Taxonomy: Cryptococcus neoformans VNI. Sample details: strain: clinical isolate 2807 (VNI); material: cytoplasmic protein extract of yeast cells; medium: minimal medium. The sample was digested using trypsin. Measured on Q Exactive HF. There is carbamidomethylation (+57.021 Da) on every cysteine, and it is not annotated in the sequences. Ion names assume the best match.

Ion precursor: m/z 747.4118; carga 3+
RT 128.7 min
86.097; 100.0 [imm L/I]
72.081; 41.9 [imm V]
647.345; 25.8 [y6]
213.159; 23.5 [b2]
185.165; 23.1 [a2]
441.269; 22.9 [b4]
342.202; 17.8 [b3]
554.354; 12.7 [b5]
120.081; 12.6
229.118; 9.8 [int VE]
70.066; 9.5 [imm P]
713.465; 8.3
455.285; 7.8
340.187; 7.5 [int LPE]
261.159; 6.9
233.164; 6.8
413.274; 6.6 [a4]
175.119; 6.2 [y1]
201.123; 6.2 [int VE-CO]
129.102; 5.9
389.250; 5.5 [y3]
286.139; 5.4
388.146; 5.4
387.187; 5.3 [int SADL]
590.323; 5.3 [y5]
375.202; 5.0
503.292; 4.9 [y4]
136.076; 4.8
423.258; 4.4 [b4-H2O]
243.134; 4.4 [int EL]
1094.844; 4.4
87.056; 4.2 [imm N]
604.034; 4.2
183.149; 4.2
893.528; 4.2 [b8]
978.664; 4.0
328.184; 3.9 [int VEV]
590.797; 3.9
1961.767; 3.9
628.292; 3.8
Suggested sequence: LVEVLPELVGGSADLTGSNLTR (prob. 0.90)
Modifications: none
Elemental formula: C97H166N26O34
Monoisotopic mass: 2239.2060 Da
Error: +3.4 ppm
Explained intensity: 79%
Source protein: Transketolase (CNAG_07445, J9VL23)
Location: 370-391
Observed mass: 2239.214 Da
Residues whose order the peaks leave open: L1-V2, P6-L8, V9-T16, L20-T21